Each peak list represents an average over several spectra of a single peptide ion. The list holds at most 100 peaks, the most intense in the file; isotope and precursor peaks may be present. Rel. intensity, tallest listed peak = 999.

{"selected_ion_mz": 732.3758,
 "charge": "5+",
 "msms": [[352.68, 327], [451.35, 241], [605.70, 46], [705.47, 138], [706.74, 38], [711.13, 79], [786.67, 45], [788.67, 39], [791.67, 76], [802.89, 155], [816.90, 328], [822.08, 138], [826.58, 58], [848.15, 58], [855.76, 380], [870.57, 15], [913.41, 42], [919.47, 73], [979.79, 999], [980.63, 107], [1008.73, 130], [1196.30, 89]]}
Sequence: [iTRAQ8plex]-NNAIVC[Carbamidomethyl]NIGHFDNEIDM[Oxidation]LGLETYPGVK[iTRAQ8plex] [60%]
Labelled peaks: y(1) 451.35 | y(4)^2 352.68 | y(8)^2 605.70 | y(12)^2 822.08 | b(15)^2 1008.73 | b(18)^2 1196.30

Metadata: Origin (species): Arabidopsis thaliana. Fragment ions were generated by CID. Fragments were measured at unit resolution, so match them within 0.5 m/z.